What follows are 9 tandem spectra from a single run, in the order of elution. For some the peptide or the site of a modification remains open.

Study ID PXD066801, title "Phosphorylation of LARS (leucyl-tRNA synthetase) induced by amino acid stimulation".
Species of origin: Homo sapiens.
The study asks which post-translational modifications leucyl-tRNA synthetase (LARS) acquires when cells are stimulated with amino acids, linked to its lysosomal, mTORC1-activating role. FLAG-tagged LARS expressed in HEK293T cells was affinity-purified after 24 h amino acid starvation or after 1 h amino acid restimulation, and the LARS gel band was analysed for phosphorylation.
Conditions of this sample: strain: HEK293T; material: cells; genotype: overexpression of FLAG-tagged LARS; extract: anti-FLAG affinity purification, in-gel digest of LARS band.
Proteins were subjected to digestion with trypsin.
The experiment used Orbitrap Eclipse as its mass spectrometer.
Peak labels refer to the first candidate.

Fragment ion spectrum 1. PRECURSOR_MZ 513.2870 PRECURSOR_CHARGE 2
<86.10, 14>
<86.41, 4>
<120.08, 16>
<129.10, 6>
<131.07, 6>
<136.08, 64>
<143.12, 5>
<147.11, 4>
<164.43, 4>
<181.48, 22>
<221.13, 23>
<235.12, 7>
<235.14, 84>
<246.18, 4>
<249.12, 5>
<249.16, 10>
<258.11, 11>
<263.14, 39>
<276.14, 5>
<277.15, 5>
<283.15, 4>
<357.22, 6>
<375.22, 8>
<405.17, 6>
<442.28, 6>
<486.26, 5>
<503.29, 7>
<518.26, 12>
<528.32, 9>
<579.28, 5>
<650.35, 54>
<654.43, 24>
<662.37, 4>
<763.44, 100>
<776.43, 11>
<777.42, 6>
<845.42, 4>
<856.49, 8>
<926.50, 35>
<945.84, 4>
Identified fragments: y(1) (147.11), y(2) (246.18), y(3) (375.22), y(4) (503.29), y(5) (650.35), y(6) (763.44), y(7) (926.50), b(2) (263.14), y(1)-H2O (129.10), y(3)-H2O (357.22), y(4)-NH3 (486.26), a(2) (235.14), internal YI-CO (249.16), internal QE (258.11), internal FQ (276.14), internal YI (277.15), internal FQE (405.17), internal IFQE (518.26), Imm-L/I (86.10), Imm-F (120.08), Imm-Y (136.08)
Potential peptides: {"VYIFQEVK": "99%"}
Elemental formula: C50H76N10O13; Monoisotopic mass: 1024.5593 Da; Error: +0.1 ppm; Bonds covered: 7 of 7; Stretches of unproven order: none

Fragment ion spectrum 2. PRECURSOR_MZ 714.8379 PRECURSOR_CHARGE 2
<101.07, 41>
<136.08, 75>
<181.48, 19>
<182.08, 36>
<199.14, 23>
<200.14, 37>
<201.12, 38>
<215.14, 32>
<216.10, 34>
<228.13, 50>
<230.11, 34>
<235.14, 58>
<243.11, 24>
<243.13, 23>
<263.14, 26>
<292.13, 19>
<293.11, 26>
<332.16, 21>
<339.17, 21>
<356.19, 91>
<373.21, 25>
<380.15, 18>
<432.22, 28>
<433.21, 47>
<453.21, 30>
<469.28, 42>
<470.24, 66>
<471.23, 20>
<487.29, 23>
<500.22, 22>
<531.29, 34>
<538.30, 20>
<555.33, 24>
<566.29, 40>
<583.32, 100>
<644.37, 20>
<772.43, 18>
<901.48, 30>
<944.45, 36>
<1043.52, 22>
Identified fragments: y(1) (182.08), b(2) (243.13), y(2)-H2O (292.13), y(2)-NH3 (293.11), y(3)-NH3 (380.15), a(2) (215.14), Imm-Q (101.07), Imm-Y (136.08)
Potential peptides: {"LEGMLSQSVSSQY": "60%", "other": "40%"}

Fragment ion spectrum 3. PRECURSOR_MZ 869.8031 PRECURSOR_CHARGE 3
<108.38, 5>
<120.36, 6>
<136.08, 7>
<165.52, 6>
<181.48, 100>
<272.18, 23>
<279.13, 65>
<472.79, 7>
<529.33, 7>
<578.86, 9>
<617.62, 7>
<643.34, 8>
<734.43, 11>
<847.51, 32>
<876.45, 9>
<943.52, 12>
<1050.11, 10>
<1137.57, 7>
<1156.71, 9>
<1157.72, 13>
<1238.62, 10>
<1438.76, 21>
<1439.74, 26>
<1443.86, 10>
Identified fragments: y(2) (279.13), b(6) (734.43), b(7) (847.51), b(8) 2+ (472.79), b(9) 2+ (529.33), b(10) (1156.71), b(10) 2+ (578.86), b(13) (1443.86), b(17) 2+ (943.52), Imm-Y (136.08)
Potential peptides: {"RLHDLVLPLVMGVQQGEVLGSSPY": "90%"}
Elemental formula: C117H191N31O34S; Monoisotopic mass: 2606.3890 Da; Error: -0.6 ppm; Bonds covered: 8 of 23; Stretches of unproven order: R1-V6, M11-V13, Q14-E17, V18-S22, P23-Y24

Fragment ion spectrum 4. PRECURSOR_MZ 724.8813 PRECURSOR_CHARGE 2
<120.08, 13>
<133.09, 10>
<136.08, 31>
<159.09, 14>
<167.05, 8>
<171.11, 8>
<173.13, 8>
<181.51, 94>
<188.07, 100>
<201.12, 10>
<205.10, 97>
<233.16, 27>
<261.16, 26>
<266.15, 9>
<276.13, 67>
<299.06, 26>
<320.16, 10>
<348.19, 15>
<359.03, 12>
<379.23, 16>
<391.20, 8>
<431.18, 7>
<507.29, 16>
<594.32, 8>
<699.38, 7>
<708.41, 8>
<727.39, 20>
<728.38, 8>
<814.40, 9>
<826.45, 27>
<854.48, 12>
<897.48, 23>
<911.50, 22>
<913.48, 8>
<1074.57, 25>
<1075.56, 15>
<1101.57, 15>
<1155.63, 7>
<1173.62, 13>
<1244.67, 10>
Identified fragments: y(1) (205.10), y(2) (276.13), y(10) (1101.57), b(2) (261.16), b(3) (348.19), b(8) (854.48), b(9) (911.50), b(10) (1074.57), b(11) (1173.62), b(12) (1244.67), b(7)-H2O (708.41), b(11)-H2O (1155.63), a(2) (233.16), internal VA (171.11), internal LS-CO (173.13), internal LS (201.12), internal PPA (266.15), internal GYV (320.16), internal PPAL (379.23), internal GYVA (391.20), internal PPALQ (507.29), Imm-F (120.08), Imm-Y (136.08), Imm-W (159.09)
Potential peptides: {"FLSPPALQGYVAW": "99%"}
Elemental formula: C72H101N15O17; Monoisotopic mass: 1447.7500 Da; Error: -1.3 ppm; Bonds covered: 7 of 12; Stretches of unproven order: F1-L2, P4-Q8

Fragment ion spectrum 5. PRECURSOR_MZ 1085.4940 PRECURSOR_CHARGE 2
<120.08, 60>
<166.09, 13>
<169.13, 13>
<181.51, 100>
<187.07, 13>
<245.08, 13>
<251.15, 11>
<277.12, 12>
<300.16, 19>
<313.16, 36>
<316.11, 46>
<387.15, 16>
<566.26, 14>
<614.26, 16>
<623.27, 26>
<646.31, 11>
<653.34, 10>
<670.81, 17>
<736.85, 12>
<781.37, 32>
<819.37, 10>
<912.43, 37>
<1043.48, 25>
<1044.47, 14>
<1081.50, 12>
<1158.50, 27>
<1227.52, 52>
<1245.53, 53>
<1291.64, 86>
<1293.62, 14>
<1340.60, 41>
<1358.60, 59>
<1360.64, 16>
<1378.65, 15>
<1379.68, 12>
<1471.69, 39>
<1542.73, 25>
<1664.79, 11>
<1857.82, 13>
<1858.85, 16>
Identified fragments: y(1) (166.09), y(2) (313.16), b(2) (251.15), b(6) (653.34), b(7) (781.37), b(8) (912.43), b(9) (1043.48), b(10) (1158.50), b(11) (1245.53), b(11) 2+ (623.27), b(12) (1358.60), b(13) (1471.69), b(14) (1542.73), b(17) (1857.82), b(11)-H2O (1227.52), b(11)-H2O 2+ (614.26), b(12)-H2O (1340.60), b(12)-H2O 2+ (670.81), internal AD (187.07), internal DE (245.08), internal LAD (300.16), internal ADE (316.11), internal ADEA (387.15), Imm-F (120.08)
Potential peptides: {"HLLSSDQMMDSILADEAFF": "99%"}
Elemental formula: C95H144N22O32S2; Monoisotopic mass: 2168.9758 Da; Error: -1.1 ppm; Bonds covered: 12 of 18; Stretches of unproven order: H1-L2, L3-D6, D15-A17

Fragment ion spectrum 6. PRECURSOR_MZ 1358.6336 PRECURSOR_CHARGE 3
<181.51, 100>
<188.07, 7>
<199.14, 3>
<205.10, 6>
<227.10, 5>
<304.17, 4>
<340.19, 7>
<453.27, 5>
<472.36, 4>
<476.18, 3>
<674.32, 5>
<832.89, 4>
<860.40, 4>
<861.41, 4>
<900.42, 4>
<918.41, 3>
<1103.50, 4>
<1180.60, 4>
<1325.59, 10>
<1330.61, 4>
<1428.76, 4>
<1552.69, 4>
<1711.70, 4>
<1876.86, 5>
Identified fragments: y(1) (205.10), y(2) (304.17), y(17) (1876.86), b(2) (199.14), b(6) (674.32), b(7) (860.40), b(11) (1325.59), b(7) M+1 (861.41)
Potential peptides: {"VVSC(cam)LDWSSQYPELLVASYNNNEDAPHEPDGVALVW": "60%", "other": "40%"}

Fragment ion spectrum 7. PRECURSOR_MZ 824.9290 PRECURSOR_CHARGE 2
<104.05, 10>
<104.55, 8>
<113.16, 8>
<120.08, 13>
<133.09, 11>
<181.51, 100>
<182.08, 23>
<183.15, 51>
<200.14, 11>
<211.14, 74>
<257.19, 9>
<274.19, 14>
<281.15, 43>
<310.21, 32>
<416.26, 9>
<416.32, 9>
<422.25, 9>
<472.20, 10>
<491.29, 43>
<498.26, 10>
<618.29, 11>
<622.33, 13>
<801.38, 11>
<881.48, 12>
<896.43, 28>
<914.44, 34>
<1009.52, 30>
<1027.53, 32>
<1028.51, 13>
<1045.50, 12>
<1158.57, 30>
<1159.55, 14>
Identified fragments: y(1) (182.08), y(2) (281.15), y(4) (491.29), y(5) (622.33), b(8) (914.44), b(9) (1027.53), b(10) (1158.57), b(8)-H2O (896.43), b(9)-H2O (1009.52), internal PIV (310.21), internal LQDD (472.20), Imm-M (104.05)
Potential peptides: {"ILQDDIESLMPIVY": "90%"}
Elemental formula: C75H121N15O24S; Monoisotopic mass: 1647.8430 Da; Error: +0.3 ppm; Bonds covered: 5 of 13; Stretches of unproven order: I1-S8, P11-I12

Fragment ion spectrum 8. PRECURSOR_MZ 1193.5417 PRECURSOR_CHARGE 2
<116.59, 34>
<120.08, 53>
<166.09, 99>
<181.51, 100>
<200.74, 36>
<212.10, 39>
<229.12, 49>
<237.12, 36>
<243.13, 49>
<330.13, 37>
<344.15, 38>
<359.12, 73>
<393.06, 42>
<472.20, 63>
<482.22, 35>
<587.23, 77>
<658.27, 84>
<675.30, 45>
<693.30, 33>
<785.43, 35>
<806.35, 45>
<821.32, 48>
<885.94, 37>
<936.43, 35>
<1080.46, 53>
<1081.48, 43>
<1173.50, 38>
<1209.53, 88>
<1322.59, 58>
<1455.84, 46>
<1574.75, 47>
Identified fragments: y(1) (166.09), y(2) (237.12), y(9) (936.43), b(2) (243.13), b(6) (693.30), b(9) (1080.46), b(11) (1322.59), b(6)-H2O (675.30), b(7)-H2O (806.35), internal DDV (330.13), internal DVE (344.15), internal GADD (359.12), Imm-F (120.08)
Potential peptides: {"EISFDTMQQELQIGADDVEAF": "90%"}
Elemental formula: C103H156N24O39S; Monoisotopic mass: 2385.0682 Da; Error: +0.3 ppm; Bonds covered: 7 of 20; Stretches of unproven order: E1-I2, S3-T6, M7-Q9, E10-L11, I13-E19

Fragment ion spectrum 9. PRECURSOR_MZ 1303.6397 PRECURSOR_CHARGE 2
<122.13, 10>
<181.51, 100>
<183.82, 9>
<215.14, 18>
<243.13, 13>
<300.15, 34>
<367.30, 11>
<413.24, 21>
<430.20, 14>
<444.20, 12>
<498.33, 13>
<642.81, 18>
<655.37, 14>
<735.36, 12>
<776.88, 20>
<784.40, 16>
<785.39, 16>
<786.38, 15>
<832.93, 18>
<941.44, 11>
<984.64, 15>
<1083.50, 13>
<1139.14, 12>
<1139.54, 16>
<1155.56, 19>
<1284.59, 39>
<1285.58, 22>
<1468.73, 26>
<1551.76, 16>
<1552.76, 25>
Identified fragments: b(3) (300.15), b(4) (413.24), b(6) (655.37), b(7) (784.40), b(10) (1155.56), b(11) (1284.59), b(13) (1468.73), b(14)-H2O (1551.76), b(14)-NH3 (1552.76)
Potential peptides: {"LADLLEENQEELATIEALDSGAVY": "90%"}
Elemental formula: C113H180N26O44; Monoisotopic mass: 2605.2647 Da; Error: +0.1 ppm; Bonds covered: 7 of 23; Stretches of unproven order: L1-D3, L5-E6, N8-E10, L12-A13, T14-Y24